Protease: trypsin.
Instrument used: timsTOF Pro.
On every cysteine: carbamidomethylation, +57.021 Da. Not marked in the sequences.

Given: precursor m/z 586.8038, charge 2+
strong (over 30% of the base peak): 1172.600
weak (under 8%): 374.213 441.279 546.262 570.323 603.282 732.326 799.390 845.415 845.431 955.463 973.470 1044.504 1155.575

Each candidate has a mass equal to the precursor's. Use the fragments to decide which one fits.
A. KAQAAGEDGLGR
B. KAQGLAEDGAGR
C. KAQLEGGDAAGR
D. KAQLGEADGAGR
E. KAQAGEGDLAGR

Chosen: C (KAQLEGGDAAGR). The number of matched b and y ions is 3 for A, 3 for B, 10 for C, 6 for D and 3 for E.

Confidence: 99%
Fragment annotation: 374.21: y4, 546.26: y6, 603.28: y7, 732.33: y8, 845.42: y9, 973.47: y10, 1044.50: y11, 441.28: b4, 570.32: b5, 799.39: b8, 955.46: y10-H2O, 1172.60: precursor